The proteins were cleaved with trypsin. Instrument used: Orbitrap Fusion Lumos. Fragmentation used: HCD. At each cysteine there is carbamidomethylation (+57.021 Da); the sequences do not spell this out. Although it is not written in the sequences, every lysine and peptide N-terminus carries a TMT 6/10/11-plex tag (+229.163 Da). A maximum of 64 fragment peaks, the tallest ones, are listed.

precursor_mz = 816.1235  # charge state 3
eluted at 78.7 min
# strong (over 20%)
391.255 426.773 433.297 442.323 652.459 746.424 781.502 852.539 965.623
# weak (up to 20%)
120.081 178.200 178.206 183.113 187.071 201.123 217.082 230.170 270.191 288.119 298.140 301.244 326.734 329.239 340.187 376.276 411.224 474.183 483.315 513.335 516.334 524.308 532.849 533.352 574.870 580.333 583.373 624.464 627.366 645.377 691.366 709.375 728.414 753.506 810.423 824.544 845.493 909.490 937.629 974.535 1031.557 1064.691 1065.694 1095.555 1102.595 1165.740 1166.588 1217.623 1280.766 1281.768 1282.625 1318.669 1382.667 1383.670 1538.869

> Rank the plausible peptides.
VLPLEALVTDAGEVTEM(+15.99)GK
Confidence in the match: firm

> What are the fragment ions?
{"int(VT-H2O)": 183.11, "int(DA)": 187.07, "int(VT)": 201.12, "int(TD)": 217.08, "cleaved tag": 230.17, "int(TDA)": 288.12, "a1": 301.24, "b1": 329.24, "int(PLE)": 340.19, "y1": 376.28, "int(PLEA)": 411.22, "y2": 433.30, "b2": 442.32, "y3-CH4SO": 516.33, "int(PLEAL)": 524.31, "y3": 580.33, "a4": 624.46, "y4-CH4SO": 645.38, "b4": 652.46, "y4-H2O": 691.37, "y4": 709.38, "y5-CH4SO": 746.42, "a5": 753.51, "b5": 781.50, "y5": 810.42, "a6": 824.54, "y6-CH4SO": 845.49, "b6": 852.54, "y6": 909.49, "a7": 937.63, "b7": 965.62, "y7-CH4SO": 974.54, "y8-CH4SO": 1031.56, "b8": 1064.69, "b8 13C": 1065.69, "y8": 1095.56, "y9-CH4SO": 1102.60, "b9": 1165.74, "y9": 1166.59, "y10-CH4SO": 1217.62, "b10": 1280.77, "b10 13C": 1281.77, "y11-CH4SO": 1318.67, "y11": 1382.67, "y11 13C": 1383.67}

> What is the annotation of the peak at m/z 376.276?
The peak at m/z 376.276 comes from y1, that is, the last residue (K), charge 1+.

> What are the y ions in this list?
y1, y2, y3, y4, y5, y6, y8, y9 and y11.